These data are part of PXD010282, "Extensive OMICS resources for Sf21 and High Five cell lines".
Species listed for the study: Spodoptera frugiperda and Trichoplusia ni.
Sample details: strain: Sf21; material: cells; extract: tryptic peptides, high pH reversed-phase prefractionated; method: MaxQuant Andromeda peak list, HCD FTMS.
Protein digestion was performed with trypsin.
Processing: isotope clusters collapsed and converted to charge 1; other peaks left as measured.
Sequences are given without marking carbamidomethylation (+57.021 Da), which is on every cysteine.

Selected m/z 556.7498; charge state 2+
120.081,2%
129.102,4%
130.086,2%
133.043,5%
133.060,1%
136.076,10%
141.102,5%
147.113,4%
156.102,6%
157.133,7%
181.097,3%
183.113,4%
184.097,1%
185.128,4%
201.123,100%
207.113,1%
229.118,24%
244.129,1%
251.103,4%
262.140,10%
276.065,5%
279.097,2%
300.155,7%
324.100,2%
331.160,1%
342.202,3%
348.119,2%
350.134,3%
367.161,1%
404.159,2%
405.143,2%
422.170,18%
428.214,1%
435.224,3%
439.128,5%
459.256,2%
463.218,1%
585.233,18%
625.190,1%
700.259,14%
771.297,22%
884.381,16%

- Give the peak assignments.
  m/z 147.113: y1
m/z 262.140: y2
m/z 422.170: y3
m/z 585.233: y4
m/z 700.259: y5
m/z 771.297: y6
m/z 884.381: y7
m/z 229.118: b2
m/z 342.202: b3
m/z 129.102: y1-18
m/z 130.086: y1-17
m/z 244.129: y2-18
m/z 404.159: y3-18
m/z 405.143: y3-17
m/z 201.123: a2
m/z 157.133: LA-28 internal
m/z 185.128: LA internal
m/z 251.103: DY-28 internal
m/z 276.065: CD internal
m/z 279.097: DY internal
m/z 300.155: LAD internal
m/z 324.100: YC internal
m/z 350.134: ADY internal
m/z 439.128: DYC internal
m/z 463.218: LADY internal
m/z 133.043: imm. C(cam)
m/z 136.076: imm. Y

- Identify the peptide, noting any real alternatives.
  DILADYCDK
Confidence: 99%
Could also be: none close